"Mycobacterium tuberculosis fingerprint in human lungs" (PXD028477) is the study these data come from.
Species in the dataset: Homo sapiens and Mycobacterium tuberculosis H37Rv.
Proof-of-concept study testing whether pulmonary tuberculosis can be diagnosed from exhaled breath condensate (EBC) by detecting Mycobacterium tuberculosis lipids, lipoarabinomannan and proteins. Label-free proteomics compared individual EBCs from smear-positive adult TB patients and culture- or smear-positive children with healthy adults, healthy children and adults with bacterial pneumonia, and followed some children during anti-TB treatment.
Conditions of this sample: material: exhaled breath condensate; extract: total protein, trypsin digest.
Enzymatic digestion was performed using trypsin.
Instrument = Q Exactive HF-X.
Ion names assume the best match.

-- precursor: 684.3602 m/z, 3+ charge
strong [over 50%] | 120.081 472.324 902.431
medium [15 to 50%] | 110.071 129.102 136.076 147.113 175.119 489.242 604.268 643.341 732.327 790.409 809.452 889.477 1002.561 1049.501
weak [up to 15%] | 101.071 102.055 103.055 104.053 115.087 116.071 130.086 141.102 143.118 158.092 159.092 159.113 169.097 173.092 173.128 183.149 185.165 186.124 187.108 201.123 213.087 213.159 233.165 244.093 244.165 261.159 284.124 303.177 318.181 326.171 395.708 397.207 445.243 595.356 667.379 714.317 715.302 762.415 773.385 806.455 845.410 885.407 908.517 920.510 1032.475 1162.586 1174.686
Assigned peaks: 175.119 (y1 +R), 303.177 (y2 +Q), 489.242 (y4 +GE), 604.268 (y5 +D), 732.327 (y6 +Q), 845.410 (y7 +I), 902.431 (y8 +G), 1049.501 (y9 +F), 1162.586 (y10 +I), 643.341 (b6), 790.409 (b7 +F), 395.708 (b7^2), 889.477 (b8 +V), 445.243 (b8^2), 1002.561 (b9 +I), 158.092 (y1-NH3), 714.317 (y6-H2O), 715.302 (y6-NH3), 885.407 (y8-NH3), 1032.475 (y9-NH3), 397.207 (b3-NH3), 773.385 (b7-NH3), 762.415 (a7), 173.092 (int(TA)), 185.165 (int(VI-CO)), 213.159 (int(VI)), 233.165 (int(IF-CO)), 244.093 (int(QD)), 261.159 (int(IF)), 318.181 (int(AFV)), 101.071 (Q immonium), 102.055 (E immonium), 120.081 (F immonium)
Sequence: K[+57.0215]VEGTAFVIFGIQDGEQR - likely; alternatively [+57.0215]-KVEGTAFVIFGIQDGEQR - unlikely
Source protein: Complement C3 (C3, P01024) | Species: Homo sapiens | Measured neutral mass: 2050.059 Da